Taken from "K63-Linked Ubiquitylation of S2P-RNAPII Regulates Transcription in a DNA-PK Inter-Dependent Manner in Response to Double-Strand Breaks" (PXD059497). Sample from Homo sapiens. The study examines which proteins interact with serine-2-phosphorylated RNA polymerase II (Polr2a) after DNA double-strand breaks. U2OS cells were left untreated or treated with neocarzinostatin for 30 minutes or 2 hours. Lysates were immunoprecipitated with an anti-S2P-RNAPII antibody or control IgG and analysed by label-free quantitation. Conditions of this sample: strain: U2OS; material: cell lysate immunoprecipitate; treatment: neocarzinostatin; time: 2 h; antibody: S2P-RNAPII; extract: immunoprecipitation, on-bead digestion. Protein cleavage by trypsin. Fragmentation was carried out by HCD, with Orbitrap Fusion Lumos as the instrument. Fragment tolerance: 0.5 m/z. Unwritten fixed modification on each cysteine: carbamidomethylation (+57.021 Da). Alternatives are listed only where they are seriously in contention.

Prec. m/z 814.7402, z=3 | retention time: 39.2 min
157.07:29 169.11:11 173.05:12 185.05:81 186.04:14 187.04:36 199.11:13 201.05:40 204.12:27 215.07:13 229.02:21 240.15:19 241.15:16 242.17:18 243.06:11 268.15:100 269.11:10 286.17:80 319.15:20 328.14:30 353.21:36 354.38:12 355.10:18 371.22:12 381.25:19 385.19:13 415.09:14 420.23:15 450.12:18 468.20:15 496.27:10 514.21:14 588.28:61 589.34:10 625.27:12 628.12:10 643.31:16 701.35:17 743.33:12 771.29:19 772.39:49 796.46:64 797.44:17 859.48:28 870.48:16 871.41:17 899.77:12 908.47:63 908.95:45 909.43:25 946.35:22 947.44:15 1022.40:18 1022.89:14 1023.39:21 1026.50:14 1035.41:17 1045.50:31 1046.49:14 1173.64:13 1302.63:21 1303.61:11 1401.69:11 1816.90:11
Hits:
1. LATLPMPDDSVEKVSSPSPATDGK (prob. 0.99)
Formula: C104H172N26O39S
Calculated mass: 2441.1996 Da
Precursor error: -0.3 ppm
Protein: PHD finger protein 20-like protein 1 (PHF20L1, A8MW92)
Location: 418-441
Neutral mass: 2441.199 Da
Residues whose order the peaks leave open: L1-A2, P7-S10, P17-S18, P19-A20, G23-K24
Fragment matches:
268.15  b3-H2O
185.05  b2
286.17  b3
908.47  y18 2+
588.28  y6
772.39  y8
1045.50  y11
157.07  a2
859.48  y9
204.12  y2
946.35  y10
1302.63  y13
1023.39  b10-H2O
319.15  y3
381.25  b4-H2O
1022.40  y20 2+
701.35  y14 2+
947.44  y10 isotope
468.20  y14 3+
420.23  y4
1046.49  y11 isotope
1173.64  y12
371.22  a4
1401.69  y14
1303.61  y13 isotope
496.27  b5
589.34  y6 isotope